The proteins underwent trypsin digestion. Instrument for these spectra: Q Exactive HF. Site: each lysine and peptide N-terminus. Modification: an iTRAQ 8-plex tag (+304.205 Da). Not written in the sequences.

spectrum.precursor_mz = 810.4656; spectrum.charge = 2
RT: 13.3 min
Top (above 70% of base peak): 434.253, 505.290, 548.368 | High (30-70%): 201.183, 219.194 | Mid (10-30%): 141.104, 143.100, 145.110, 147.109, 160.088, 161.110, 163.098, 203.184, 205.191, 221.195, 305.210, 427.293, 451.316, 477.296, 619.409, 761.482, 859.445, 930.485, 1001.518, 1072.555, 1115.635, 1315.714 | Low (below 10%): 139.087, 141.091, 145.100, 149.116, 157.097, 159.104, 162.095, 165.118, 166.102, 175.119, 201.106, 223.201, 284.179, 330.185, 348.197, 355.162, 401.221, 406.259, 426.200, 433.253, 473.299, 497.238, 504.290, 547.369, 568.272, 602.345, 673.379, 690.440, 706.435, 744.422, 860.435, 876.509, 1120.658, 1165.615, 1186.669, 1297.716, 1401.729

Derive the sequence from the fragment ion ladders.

The precursor is at m/z 810.4656, its charge is 2+, and its neutral mass is 1618.917 Da.

y series | from C-terminus | start H2O + H+ (19.018):
y1 451.316: +432.298 = K(+304.21)
y2 548.368: +97.052 = P
y3 619.409: +71.041 = A
y4 690.440: +71.031 = A
y5 761.482: +71.042 = A
y6 876.509: +115.027 = D
y(n) 1115.635: +239.126 = a gap that this step does not resolve
y(n) 1186.669: +71.034 = A
Taking the last y ion from MH+ leaves 433.25 = E with the terminal +304.21

In the b series, reading runs from the N-terminus and begins at a proton (1.007):
b1 434.253: +433.246 = E with the terminal +304.21
b2 505.290: +71.037 = A
b3 602.345: +97.055 = P
b4 673.379: +71.034 = A
b5 744.422: +71.043 = A
b6 859.445: +115.023 = D
b7 930.485: +71.040 = A
b8 1001.518: +71.033 = A
b9 1072.555: +71.037 = A
Going from the last b ion to the whole peptide (MH+ minus water): 529.36 = possibly K(+304.21) + P

The matching sequence is EAPAADAAAPK, which has a calculated mass of 1618.914 Da.

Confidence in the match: high, 99%
Assigned peaks:
  451.316 y1
  548.368 y2
  619.409 y3
  690.440 y4
  761.482 y5
  876.509 y6
  1115.635 y9
  1186.669 y10
  434.253 b1
  505.290 b2
  602.345 b3
  673.379 b4
  744.422 b5
  859.445 b6
  930.485 b7
  1001.518 b8
  1072.555 b9
  406.259 a1
  477.296 a2
  355.162 int(PAAD)
  426.200 int(PAADA)
  497.238 int(PAADAA)
  305.210 whole tag